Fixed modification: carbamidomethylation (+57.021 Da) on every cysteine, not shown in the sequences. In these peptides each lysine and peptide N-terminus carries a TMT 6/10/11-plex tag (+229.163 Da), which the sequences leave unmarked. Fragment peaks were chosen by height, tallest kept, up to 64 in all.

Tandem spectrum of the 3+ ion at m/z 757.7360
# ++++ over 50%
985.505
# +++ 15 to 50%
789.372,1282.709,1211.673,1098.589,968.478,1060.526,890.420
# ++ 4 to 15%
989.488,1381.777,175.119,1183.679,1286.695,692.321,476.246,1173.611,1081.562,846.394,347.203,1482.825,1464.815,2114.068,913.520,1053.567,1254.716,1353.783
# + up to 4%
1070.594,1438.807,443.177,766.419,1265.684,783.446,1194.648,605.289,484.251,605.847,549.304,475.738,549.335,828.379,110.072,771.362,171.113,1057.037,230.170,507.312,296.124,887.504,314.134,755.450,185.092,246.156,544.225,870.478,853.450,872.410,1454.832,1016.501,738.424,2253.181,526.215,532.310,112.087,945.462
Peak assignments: 985.505 [b(6)], 789.372 [y(7)], 1282.709 [b(9)], 1211.673 [b(8)], 1098.589 [b(7)], 968.478 [b(6)-NH3], 1060.526 [y(10)], 890.420 [y(8)], 989.488 [y(9)], 1381.777 [b(10)], 175.119 [y(1)], 1183.679 [a(8)], 1286.695 [y(12)], 692.321 [y(6)], 476.246 [y(4)], 1173.611 [y(11)], 1081.562 [b(7)-NH3], 347.203 [y(3)], 1482.825 [b(11)], 1464.815 [b(11)-H2O], 1254.716 [a(9)], 1353.783 [a(10)], 1070.594 [a(7)], 443.177 [internal-PSEE], 766.419 [b(4)-NH3], 1265.684 [b(9)-NH3], 783.446 [b(4)], 1194.648 [b(8)-NH3], 605.289 [y(5)], 484.251 [b(6)-H2O^2], 549.335 [b(2)], 110.072 [imm(H)], 771.362 [y(7)-H2O], 171.113 [internal-AV], 230.170 [intact tag], 296.124 [internal-PSE-H2O], 314.134 [internal-PSE], 755.450 [a(4)], 185.092 [internal-PS], 246.156 [y(2)], 544.225 [internal-PSEET], 870.478 [b(5)], 853.450 [b(5)-NH3], 872.410 [y(8)-H2O], 1454.832 [a(11)], 532.310 [b(2)-NH3], 112.087 [imm(R-NH3)]
Match: YRPHSDIIAVTPSEETAR
Chance of being right: 99%
Monoisotopic mass: 2270.1858 Da | Mass error: +0.2 ppm | Matched intensity: 90% | Backbone bonds with an ion: 15 of 17 | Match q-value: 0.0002 | Organism: Staphylococcus aureus | Observed mass: 2270.186 Da | Stretches of unproven order: Y1-R2, P3-H4

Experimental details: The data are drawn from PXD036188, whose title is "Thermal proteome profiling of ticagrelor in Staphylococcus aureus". Organism of origin: Staphylococcus aureus. Cells or lysate treated with ticagrelor doses, heated across a temperature range; soluble protein collected, processed by modified SP3, trypsin-digested, TMT-labelled, analysed by shotgun LC-MS/MS on a Q Exactive Orbitrap. Enzyme: trypsin. Data acquired on Q Exactive.